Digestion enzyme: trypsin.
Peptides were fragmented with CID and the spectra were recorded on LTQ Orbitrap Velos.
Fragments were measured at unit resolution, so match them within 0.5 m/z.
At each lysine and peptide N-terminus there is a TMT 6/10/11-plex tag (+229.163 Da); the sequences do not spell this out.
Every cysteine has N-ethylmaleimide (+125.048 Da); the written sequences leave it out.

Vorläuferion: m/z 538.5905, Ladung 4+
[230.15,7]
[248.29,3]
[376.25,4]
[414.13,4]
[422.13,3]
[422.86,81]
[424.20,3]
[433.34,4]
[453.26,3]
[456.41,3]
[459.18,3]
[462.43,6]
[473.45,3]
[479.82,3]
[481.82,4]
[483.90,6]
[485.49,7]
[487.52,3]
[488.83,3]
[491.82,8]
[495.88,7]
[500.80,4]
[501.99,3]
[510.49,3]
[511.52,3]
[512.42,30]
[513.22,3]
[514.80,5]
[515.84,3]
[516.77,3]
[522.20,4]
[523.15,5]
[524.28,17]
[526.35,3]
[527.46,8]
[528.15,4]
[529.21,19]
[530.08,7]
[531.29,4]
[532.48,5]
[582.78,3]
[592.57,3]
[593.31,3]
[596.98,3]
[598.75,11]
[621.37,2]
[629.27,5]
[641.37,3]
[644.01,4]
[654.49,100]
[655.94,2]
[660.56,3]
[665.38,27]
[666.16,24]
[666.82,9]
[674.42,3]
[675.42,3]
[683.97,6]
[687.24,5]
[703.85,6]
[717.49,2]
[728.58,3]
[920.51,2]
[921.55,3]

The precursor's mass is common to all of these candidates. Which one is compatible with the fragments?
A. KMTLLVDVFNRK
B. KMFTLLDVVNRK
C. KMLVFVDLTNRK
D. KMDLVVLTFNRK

The answer is B.

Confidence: very high, 99%
Annotation: y1 at 376.25; y5 2+ at 422.86; y2 at 532.48; b7 2+ at 654.49